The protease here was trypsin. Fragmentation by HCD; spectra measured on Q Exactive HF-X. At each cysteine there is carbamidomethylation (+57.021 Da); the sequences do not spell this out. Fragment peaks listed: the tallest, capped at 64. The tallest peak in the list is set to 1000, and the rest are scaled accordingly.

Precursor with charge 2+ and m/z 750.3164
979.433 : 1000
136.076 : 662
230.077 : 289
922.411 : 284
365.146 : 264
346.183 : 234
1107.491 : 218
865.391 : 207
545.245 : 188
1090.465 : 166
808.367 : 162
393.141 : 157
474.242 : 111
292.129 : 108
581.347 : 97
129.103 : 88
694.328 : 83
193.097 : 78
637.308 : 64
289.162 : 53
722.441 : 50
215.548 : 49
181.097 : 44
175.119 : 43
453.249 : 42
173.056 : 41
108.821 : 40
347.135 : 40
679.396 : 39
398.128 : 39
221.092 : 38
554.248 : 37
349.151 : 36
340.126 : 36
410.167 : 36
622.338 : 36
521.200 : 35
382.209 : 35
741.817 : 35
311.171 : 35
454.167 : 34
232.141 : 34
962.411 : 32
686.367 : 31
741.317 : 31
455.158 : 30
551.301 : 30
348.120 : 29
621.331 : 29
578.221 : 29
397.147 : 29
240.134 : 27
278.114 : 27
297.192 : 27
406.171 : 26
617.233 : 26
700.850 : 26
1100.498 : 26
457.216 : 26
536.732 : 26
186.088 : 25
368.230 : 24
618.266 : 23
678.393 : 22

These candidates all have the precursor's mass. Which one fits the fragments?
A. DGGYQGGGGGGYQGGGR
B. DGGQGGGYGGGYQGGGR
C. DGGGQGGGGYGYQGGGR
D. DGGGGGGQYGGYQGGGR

Choice A (DGGYQGGGGGGYQGGGR). For the b and y ions, the match counts are 18 for A, 10 for B, 9 for C and 9 for D.

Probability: 99%
Explained peaks:
- 136.08: Imm-Y
- 173.06: b2
- 175.12: y1
- 186.09: int. QG
- 193.10: int. GY-CO
- 221.09: int. GY
- 230.08: b3
- 232.14: y2
- 278.11: int. GGY
- 289.16: y3
- 292.13: int. YQ
- 346.18: y4
- 349.15: int. GYQ
- 365.15: a4
- 393.14: b4
- 406.17: int. GGYQ
- 457.22: y5-NH3
- 474.24: y5
- 521.20: b5
- 554.25: y13++
- 578.22: b6
- 617.23: b7-H2O
- 637.31: y6
- 694.33: y7
- 741.32: precursor-H2O++
- 741.82: precursor-H2O++ M+1
- 808.37: y9
- 865.39: y10
- 922.41: y11
- 962.41: y12-NH3
- 979.43: y12
- 1090.47: y13-NH3
- 1107.49: y13